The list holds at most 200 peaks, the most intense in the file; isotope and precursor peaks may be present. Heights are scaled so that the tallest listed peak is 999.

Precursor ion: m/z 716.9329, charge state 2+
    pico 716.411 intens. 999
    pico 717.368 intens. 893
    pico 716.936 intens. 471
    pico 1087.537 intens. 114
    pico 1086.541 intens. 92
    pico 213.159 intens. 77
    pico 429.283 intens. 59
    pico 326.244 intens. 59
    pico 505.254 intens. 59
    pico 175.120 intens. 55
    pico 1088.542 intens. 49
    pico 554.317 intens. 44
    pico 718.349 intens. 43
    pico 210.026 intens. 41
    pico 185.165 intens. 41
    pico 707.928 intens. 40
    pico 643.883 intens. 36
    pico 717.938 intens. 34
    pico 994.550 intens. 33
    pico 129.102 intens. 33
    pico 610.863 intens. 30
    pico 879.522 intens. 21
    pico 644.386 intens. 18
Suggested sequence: VLLLDHANKPGKK
P(correct): 99%
PTMs: none
Theoretical neutral mass: 1431.8562 Da
Explained intensity: 29%
Source protein: Oxidoreductase with FAD/NAD(P)-binding domain (yhiN, Q88D74)
Protein's organism: Pseudomonas putida
Observed mass: 1431.851 Da
Order not shown by the fragments: V1-L2, H6-K9, P10-K12
Peak identities:
  429.28 y4
  879.52 y8
  994.55 y9
  554.32 y10^2+
  610.86 y11^2+
  213.16 b2
  326.24 b3
  643.88 b12^2+
  129.10 y1-H2O
  185.17 a2
  707.93 prec-H2O^2+
  716.94 prec^2+
  644.39 b12^2+ 13C

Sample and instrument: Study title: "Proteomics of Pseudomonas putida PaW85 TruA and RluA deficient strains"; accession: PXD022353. Sample source (organism): Pseudomonas putida KT2440. Sample details: strain: PaW85 (KT2440 isogenic); material: whole cells; genotype: rluA deletion; medium: M9 glucose + casamino acids; time: mid-log phase. Digest: trypsin. Measurements were performed with LTQ Orbitrap XL as the instrument.